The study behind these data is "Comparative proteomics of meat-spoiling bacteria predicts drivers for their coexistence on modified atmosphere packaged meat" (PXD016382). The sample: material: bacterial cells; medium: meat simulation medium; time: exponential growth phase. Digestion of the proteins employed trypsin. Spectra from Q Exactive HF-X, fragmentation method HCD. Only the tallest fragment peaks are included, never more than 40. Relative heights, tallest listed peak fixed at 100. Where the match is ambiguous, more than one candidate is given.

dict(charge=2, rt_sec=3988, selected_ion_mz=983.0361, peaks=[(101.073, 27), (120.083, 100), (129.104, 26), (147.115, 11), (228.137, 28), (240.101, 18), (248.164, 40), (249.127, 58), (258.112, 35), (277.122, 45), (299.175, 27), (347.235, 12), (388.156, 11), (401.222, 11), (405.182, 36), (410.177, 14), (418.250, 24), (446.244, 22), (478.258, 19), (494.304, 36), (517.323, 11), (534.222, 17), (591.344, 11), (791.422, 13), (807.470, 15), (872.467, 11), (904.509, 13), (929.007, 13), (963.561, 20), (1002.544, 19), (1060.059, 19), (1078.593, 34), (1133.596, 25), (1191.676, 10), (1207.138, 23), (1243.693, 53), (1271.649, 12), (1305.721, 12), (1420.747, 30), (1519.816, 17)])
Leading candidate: GGLAFVDNLDGVEAIFVTK
How sure: secure, 99%
Chemical formula: C90H141N21O28
Intensity explained: 47%
Protein match: FAD:protein FMN transferase (CKN69_03475, A0A7Z8D0H8)
Organism: Carnobacterium divergens
Annotation: imm. F = 120.083, y2+ = 248.164, y4+ = 494.304, y10+ = 1078.593, y13+ = 1420.747, b3+ = 228.137, b4+ = 299.175, y1-H2O+ = 129.104, a5+ = 418.250, b5+ = 446.244, y9+ = 963.561, y14+ = 1519.816, y7+ = 807.470, y12+ = 1305.721, y3+ = 347.235, y1+ = 147.115, y11+ = 1191.676
Probable co-eluting peptide: FEQEFFDFLDQEKPEILAEITETK, charge 3, m/z 982.83; its peaks: b2+ = 277.122, b3+ = 405.182, y4+ = 478.258, b4+ = 534.222, y5+ = 591.344, y7+ = 791.422, y8+ = 904.509, y11+ = 1243.693